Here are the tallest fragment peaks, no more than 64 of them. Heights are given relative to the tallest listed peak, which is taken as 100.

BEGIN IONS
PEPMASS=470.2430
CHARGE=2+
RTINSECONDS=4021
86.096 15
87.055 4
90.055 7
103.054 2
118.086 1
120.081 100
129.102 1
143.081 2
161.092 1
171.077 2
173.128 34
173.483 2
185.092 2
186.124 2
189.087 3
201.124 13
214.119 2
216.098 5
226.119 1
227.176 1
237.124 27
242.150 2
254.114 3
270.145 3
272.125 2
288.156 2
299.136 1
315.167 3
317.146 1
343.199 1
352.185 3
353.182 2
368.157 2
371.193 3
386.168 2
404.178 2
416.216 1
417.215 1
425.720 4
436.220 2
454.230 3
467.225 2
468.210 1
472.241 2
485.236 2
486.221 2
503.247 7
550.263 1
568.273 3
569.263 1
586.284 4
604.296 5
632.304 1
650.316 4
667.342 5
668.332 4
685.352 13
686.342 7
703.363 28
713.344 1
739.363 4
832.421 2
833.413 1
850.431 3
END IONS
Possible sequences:
- SLSTTNVFA, almost certain
Mods: none | Formula: C41H66N10O15 | Calculated monoisotopic mass: 938.4709 Da | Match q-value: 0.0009 | Protein: DNA damage-binding protein 1 (DDB1, Q16531) | Residues: 643-651 | Species: Homo sapiens | Order not fixed by the main ion series: S1-L2, T4-N6
Explained peaks:
- immonium L/I, 86.096
- immonium N, 87.055
- y1, 90.055
- immonium F, 120.081
- internal ST-CO, 161.092
- internal ST-H2O, 171.077
- a2, 173.128
- internal NV-CO, 186.124
- internal ST, 189.087
- b2, 201.124
- internal NV, 214.119
- internal TN, 216.098
- y2, 237.124
- b3-H2O, 270.145
- b3, 288.156
- internal TTN-H2O, 299.136
- internal TNV, 315.167
- internal TTN, 317.146
- b4-H2O, 371.193
- internal STTN, 404.178
- internal TTNV, 416.216
- b5-H2O, 472.241
- b6-H2O, 586.284
- b6, 604.296
- b7-H2O, 685.352
- b7-NH3, 686.342
- b7, 703.363
- y7, 739.363
- b8-H2O, 832.421
- b8-NH3, 833.413
- b8, 850.431

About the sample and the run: The sample was prepared from Homo sapiens. No enzymatic digestion preceded the measurement of these peptides. The instrument was Orbitrap Fusion, and the fragmentation method was HCD.